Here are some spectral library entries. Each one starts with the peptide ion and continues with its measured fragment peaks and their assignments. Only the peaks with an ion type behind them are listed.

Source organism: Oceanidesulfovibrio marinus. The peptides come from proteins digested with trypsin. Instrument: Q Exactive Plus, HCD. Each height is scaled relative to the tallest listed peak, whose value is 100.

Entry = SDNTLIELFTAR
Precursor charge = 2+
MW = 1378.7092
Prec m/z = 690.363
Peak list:
Mz:120.081 | intensity:7 | ion:F immonium
Mz:158.092 | intensity:4 | ion:y(1)-NH3
Mz:175.071 | intensity:9 | ion:a(2)
Mz:175.119 | intensity:26 | ion:y(1)
Mz:187.144 | intensity:6 | ion:internal TL-CO
Mz:188.103 | intensity:5 | ion:internal NT-CO
Mz:197.128 | intensity:4 | ion:internal TL-H2O
Mz:198.087 | intensity:13 | ion:internal NT-H2O
Mz:202.082 | intensity:3 | ion:internal DN-CO
Mz:203.066 | intensity:20 | ion:b(2)
Mz:215.139 | intensity:6 | ion:internal TL
Mz:216.098 | intensity:17 | ion:internal NT
Mz:227.174 | intensity:3 | ion:internal LI
Mz:229.129 | intensity:2 | ion:y(2)-NH3
Mz:230.077 | intensity:4 | ion:internal DN
Mz:243.133 | intensity:6 | ion:internal IE
Mz:246.155 | intensity:8 | ion:y(2)
Mz:299.098 | intensity:6 | ion:b(3)-H2O
Mz:311.171 | intensity:6 | ion:internal NTL-H2O
Mz:313.114 | intensity:5 | ion:internal DNT-H2O
Mz:317.109 | intensity:11 | ion:b(3)
Mz:329.182 | intensity:5 | ion:internal NTL
Mz:330.177 | intensity:3 | ion:y(3)-NH3
Mz:331.124 | intensity:3 | ion:internal DNT
Mz:347.203 | intensity:16 | ion:y(3)
Mz:356.217 | intensity:4 | ion:internal LIE
Mz:400.145 | intensity:41 | ion:b(4)-H2O
Mz:401.126 | intensity:3 | ion:b(4)-NH3
Mz:418.156 | intensity:25 | ion:b(4)
Mz:477.245 | intensity:3 | ion:y(4)-NH3
Mz:494.271 | intensity:25 | ion:y(4)
Mz:503.246 | intensity:6 | ion:a(5)
Mz:513.230 | intensity:16 | ion:b(5)-H2O
Mz:514.215 | intensity:6 | ion:b(5)-NH3
Mz:531.240 | intensity:5 | ion:b(5)
Mz:607.356 | intensity:38 | ion:y(5)
Mz:718.388 | intensity:4 | ion:y(6)-H2O
Mz:736.398 | intensity:69 | ion:y(6)
Mz:831.470 | intensity:2 | ion:y(7)-H2O
Mz:849.482 | intensity:100 | ion:y(7)
Mz:962.567 | intensity:38 | ion:y(8)
Mz:1063.613 | intensity:12 | ion:y(9)
Mz:1177.654 | intensity:6 | ion:y(10)
Probability correct: 0.99